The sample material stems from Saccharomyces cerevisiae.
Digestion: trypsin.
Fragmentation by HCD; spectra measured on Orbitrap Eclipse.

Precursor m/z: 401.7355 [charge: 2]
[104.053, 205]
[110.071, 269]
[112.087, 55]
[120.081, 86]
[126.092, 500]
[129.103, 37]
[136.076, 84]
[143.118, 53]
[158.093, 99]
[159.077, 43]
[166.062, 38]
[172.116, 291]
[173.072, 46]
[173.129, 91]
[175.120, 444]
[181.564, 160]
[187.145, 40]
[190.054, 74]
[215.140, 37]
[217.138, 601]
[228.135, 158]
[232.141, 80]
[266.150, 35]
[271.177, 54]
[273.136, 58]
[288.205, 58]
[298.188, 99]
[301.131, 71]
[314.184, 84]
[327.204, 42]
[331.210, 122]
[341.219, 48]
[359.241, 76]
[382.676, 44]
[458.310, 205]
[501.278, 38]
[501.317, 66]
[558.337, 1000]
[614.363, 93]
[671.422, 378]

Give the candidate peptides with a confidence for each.
MLGK(ac)VGR
How sure: high, 99%

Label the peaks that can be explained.
104.053 [Imm-M], 112.087 [Imm-R-NH3], 126.092 [Imm-K(ac)-NH3], 143.118 [Imm-K(ac)], 158.093 [y1-NH3], 175.120 [y1], 217.138 [a2], 228.135 [internal GK(ac)], 232.141 [y2], 314.184 [y3-NH3], 327.204 [internal GK(ac)V], 331.210 [y3], 341.219 [internal LGK(ac)], 501.317 [y4], 558.337 [y5], 671.422 [y6]

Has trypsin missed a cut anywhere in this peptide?
None present.

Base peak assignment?
m/z 558.337: y5, the last 5 residues (GKVGR), charge 1+.

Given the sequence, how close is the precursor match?
The m/z should be 401.7338 in theory, so the error is +4.2 ppm.

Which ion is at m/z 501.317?
At m/z 501.317: y4, corresponding to the last 4 residues (KVGR), charge 1+.